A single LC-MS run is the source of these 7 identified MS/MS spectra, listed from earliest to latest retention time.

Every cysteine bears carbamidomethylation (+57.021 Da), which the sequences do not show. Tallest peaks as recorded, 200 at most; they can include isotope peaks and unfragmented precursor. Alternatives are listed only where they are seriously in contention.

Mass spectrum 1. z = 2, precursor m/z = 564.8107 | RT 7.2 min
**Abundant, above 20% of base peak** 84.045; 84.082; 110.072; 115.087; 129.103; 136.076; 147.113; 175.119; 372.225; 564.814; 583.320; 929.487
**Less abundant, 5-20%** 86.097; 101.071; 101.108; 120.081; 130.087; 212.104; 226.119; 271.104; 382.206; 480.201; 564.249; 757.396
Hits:
1. KAAFQPNPQK [high, 90%]
Theoretical neutral mass: 1127.6087 Da
Error: -1.7 ppm
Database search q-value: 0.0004
Labelled peaks:
Imm-Q-NH3: 84.045
Imm-K-NH3: 84.082
Imm-Q: 101.071
a1: 101.108
Imm-F: 120.081
y1-H2O: 129.103
y1-NH3: 130.087
y1: 147.113
y3: 372.225
precursor^2: 564.814
y5: 583.320
b7: 757.396
y8: 929.487

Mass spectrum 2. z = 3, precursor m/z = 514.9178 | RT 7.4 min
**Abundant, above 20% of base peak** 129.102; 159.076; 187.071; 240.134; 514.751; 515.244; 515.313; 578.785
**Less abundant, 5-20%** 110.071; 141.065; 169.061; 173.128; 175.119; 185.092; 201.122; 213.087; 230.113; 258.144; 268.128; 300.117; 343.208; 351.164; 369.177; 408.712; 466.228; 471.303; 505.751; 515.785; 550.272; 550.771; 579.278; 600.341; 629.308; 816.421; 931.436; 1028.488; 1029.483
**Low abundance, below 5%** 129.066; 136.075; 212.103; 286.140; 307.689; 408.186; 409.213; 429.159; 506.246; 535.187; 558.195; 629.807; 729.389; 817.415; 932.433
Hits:
1. EGVTGAPDSEEKPAR [very high, 99%]
Theoretical neutral mass: 1541.7322 Da
Error: -0.4 ppm
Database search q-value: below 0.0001
Labelled peaks:
int. GA: 129.066
a2: 159.076
b2-H2O: 169.061
int. VT-CO: 173.128
y1: 175.119
int. PD-CO: 185.092
b2: 187.071
int. VT: 201.122
int. TGA-H2O: 212.103
int. PD: 213.087
int. TGA: 230.113
a3: 258.144
b3-H2O: 268.128
b3: 286.140
int. PDS: 300.117
y3: 343.208
b4-H2O: 369.177
y7^2: 408.712
y7^2 13C: 409.213
int. PDSE: 429.159
y8^2: 466.228
y4: 471.303
y9-H2O^2: 505.751
y10^2: 550.272
y10^2 13C: 550.771
y11^2: 578.785
y5: 600.341
y12^2: 629.308
y12^2 13C: 629.807
y6: 729.389
y7: 816.421

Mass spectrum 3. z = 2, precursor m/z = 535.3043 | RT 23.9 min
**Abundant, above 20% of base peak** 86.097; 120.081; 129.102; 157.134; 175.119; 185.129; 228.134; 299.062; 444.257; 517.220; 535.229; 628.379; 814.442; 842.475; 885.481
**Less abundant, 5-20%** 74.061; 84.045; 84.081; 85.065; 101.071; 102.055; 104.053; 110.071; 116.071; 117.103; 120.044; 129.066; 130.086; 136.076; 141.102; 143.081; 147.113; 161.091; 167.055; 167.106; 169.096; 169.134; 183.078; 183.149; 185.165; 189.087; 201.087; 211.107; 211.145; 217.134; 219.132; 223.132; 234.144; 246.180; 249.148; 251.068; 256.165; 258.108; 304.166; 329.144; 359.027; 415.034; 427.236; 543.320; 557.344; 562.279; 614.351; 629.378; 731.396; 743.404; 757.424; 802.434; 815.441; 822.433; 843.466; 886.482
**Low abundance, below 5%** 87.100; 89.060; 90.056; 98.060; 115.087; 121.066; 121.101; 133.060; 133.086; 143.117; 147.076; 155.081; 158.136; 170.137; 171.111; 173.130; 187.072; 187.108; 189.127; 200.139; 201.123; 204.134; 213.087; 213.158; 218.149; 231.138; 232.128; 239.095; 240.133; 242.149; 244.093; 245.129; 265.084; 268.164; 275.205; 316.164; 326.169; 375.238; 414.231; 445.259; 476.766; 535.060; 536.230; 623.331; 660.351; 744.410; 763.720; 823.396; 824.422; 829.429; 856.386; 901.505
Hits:
1. ALAGEALPTAR [very high, 99%]
Theoretical neutral mass: 1068.5928 Da
Error: +1.2 ppm
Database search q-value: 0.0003
Labelled peaks:
Imm-T: 74.061
Imm-E-H2O: 84.045
Imm-L/I: 86.097
Imm-L/I 13C: 87.100
Imm-E: 102.055
a2: 157.134
a2 13C: 158.136
y1: 175.119
b2: 185.129
int. LAG: 242.149
b3: 256.165
int. AGE: 258.108
int. AGEA: 329.144
y4-NH3: 427.236
y4: 444.257
y4 13C: 445.259
y5: 557.344
y6: 628.379
y6 13C: 629.378
y7: 757.424
y8: 814.442
y8 13C: 815.441
y9: 885.481
y9 13C: 886.482

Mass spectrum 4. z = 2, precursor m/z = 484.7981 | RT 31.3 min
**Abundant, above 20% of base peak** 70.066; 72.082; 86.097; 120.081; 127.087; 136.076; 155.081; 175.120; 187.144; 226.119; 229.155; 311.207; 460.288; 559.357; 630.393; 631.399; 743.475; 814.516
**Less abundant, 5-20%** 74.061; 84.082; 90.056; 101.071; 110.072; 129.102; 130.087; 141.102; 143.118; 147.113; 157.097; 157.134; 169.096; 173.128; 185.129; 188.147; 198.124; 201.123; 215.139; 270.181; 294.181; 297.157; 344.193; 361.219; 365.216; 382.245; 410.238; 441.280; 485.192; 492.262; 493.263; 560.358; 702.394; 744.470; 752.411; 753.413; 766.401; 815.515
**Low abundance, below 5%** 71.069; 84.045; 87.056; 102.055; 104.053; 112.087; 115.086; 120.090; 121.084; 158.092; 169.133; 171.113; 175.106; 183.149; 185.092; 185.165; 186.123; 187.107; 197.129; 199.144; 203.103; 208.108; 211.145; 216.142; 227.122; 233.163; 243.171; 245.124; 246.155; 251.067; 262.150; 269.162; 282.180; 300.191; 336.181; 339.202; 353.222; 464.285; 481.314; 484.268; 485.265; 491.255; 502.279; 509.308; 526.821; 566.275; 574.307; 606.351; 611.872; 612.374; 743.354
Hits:
1. GPALAVVVSR [very high, 99%]
Theoretical neutral mass: 967.5815 Da
Error: +0.2 ppm
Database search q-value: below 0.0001
Labelled peaks:
Imm-P: 70.066
Imm-P 13C: 71.069
Imm-V: 72.082
Imm-L/I: 86.097
Imm-R-NH3: 112.087
a2: 127.087
int. PA-CO: 141.102
int. AV-CO: 143.118
b2: 155.081
int. AL-CO: 157.134
y1-NH3: 158.092
int. PA: 169.096
int. AV: 171.113
y1: 175.120
int. AL: 185.129
int. VS: 187.107
a3: 198.124
int. VV: 199.144
b3-H2O: 208.108
b3: 226.119
b3 13C: 227.122
y2-NH3: 245.124
y2: 262.150
int. AVV: 270.181
int. PAL: 282.180
a4: 311.207
b4: 339.202
y3-NH3: 344.193
y3: 361.219
a5: 382.245
b5: 410.238
y4: 460.288
a6: 481.314
b6: 509.308
y5: 559.357
y5 13C: 560.358
y6: 630.393
y6 13C: 631.399
y7: 743.475
y8: 814.516
y8 13C: 815.515

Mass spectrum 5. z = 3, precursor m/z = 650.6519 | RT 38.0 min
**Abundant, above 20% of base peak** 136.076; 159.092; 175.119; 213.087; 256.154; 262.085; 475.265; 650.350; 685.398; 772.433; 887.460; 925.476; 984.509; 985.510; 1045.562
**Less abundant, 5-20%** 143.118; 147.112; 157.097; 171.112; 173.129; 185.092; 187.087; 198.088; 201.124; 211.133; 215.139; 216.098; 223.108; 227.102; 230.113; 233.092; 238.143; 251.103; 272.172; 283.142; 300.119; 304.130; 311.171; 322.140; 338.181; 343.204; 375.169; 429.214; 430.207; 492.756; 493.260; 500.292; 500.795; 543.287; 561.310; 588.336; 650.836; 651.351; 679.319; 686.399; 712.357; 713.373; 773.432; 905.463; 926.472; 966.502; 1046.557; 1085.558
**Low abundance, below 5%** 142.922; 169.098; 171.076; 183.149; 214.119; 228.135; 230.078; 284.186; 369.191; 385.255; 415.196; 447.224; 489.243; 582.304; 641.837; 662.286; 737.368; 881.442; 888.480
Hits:
1. YSAAANTWTPDSPLTQAR [very high, 99%]
Theoretical neutral mass: 1948.9279 Da
Error: +3.1 ppm
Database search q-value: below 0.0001
Labelled peaks:
Imm-Y: 136.076
int. SP-CO: 157.097
Imm-W: 159.092
y1: 175.119
int. SP: 185.092
int. NT-H2O: 198.088
int. PD: 213.087
int. AAA: 214.119
int. LT: 215.139
int. NT: 216.098
a2: 223.108
int. TQ: 230.113
b2-H2O: 233.092
b2: 251.103
int. PDS: 300.119
b3-H2O: 304.130
b3: 322.140
y6^2: 343.204
b4-H2O: 375.169
y4: 475.265
y9^2: 492.756
y9^2 13C: 493.260
y10^2: 543.287
b7-NH3: 662.286
y6: 685.398
y6 13C: 686.399
y7: 772.433
y7 13C: 773.432
y8: 887.460
y9-H2O: 966.502
y9: 984.509
y9 13C: 985.510
y10: 1085.558

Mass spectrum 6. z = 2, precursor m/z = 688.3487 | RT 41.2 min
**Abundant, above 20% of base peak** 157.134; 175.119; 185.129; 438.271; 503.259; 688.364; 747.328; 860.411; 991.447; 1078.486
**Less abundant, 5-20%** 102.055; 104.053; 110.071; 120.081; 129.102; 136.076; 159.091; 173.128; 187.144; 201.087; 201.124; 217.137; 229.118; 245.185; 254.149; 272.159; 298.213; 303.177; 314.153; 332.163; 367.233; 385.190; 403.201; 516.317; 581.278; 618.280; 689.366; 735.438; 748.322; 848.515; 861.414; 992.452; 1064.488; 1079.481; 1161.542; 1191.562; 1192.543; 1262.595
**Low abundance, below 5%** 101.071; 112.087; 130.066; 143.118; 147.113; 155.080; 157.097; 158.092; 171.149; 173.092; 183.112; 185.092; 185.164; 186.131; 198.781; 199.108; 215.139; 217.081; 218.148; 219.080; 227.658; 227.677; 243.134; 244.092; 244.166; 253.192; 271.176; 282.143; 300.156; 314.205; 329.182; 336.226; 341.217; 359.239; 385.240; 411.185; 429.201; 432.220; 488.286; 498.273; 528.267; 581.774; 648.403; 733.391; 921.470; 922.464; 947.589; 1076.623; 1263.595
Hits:
1. IALSMIEDAEQR [very high, 99%]
Theoretical neutral mass: 1374.6813 Da
Error: +1.1 ppm
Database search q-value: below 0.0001
Labelled peaks:
Imm-Q: 101.071
Imm-E: 102.055
Imm-M: 104.053
Imm-R-NH3: 112.087
a2: 157.134
y1-NH3: 158.092
int. AE-CO: 173.092
int. LS-CO: 173.128
y1: 175.119
int. LS-H2O: 183.112
b2: 185.129
b2 13C: 186.131
int. AE: 201.087
int. LS: 201.124
int. IE-CO: 215.139
int. SM: 219.080
int. IE: 243.134
int. ALS-H2O: 254.149
int. ALS: 272.159
b3: 298.213
y2: 303.177
int. LSM-H2O: 314.153
int. LSM: 332.163
b4-H2O: 367.233
b4: 385.240
int. ALSM: 403.201
int. IEDA: 429.201
y3: 432.220
b5-H2O: 498.273
y4: 503.259
y5: 618.280
y6: 747.328
y7: 860.411
y7 13C: 861.414
y8: 991.447
y8 13C: 992.452
y9: 1078.486
y9 13C: 1079.481
y10: 1191.562
y11: 1262.595
y11 13C: 1263.595

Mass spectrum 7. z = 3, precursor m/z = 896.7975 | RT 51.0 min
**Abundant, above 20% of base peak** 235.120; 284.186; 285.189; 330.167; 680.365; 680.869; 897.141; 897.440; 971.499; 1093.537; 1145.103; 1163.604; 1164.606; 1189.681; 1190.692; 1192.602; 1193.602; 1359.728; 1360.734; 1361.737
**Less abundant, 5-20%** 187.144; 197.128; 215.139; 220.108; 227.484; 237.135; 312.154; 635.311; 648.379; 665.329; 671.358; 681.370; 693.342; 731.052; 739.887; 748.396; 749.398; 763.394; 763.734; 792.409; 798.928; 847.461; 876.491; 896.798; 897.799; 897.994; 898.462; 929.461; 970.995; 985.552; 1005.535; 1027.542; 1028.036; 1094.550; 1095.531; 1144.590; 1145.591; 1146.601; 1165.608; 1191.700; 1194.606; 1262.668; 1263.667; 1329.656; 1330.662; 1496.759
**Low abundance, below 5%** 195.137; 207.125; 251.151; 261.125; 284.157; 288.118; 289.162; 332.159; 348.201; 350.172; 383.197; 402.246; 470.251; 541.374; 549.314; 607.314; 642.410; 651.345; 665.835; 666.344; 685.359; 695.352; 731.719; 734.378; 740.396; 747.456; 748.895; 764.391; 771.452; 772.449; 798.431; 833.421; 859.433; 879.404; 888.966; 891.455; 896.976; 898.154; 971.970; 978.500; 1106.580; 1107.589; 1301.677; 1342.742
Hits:
1. ITDAPHLVMDVHPVGTEEVVFLNR [very high, 99%]
Theoretical neutral mass: 2687.3741 Da
Error: -1.3 ppm
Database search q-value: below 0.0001
Labelled peaks:
a2: 187.144
b2-H2O: 197.128
int. PH-CO: 207.125
b2: 215.139
int. PH: 235.120
int. VH: 237.135
int. HL: 251.151
int. TDA: 288.118
y2: 289.162
b3-H2O: 312.154
b3: 330.167
int. PHL: 348.201
b4-H2O: 383.197
y3: 402.246
y4: 549.314
b6: 635.311
y5: 648.379
b12^2: 665.329
b12^2 13C: 665.835
y12-H2O^2: 671.358
y12^2: 680.365
y12^2 13C: 680.869
y12^2 13C2: 681.370
int. PHLVMD: 693.342
y13-H2O^2: 739.887
y6: 747.456
b7: 748.396
b14^2: 763.394
y14^2: 798.431
b16-H2O^2: 833.421
b8: 847.461
y7: 876.491
precursor^3: 896.798
y17^2: 970.995
b9: 978.500
y8: 1005.535
y18^2: 1027.542
y18^2 13C: 1028.036
b10: 1093.537
y9: 1106.580
y9 13C: 1107.589
y20^2: 1144.590
y10: 1163.604
a11: 1164.606
a11 13C: 1165.608
b11: 1192.602
b11 13C: 1193.602
b11 13C2: 1194.606
y11: 1262.668
y11 13C: 1263.667
b12: 1329.656
b12 13C: 1330.662
y12: 1359.728
y12 13C: 1360.734
y12 13C2: 1361.737
y13: 1496.759

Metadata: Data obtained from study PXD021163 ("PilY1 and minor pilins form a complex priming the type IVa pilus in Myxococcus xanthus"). Origin (species): Myxococcus xanthus DK 1622. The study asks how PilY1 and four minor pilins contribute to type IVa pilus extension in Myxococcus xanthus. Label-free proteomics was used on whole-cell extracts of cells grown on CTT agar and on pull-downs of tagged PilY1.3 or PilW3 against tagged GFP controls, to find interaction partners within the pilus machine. Sample details: strain: DK1622 derivative. The protease here was trypsin. Acquisition was done on Q Exactive.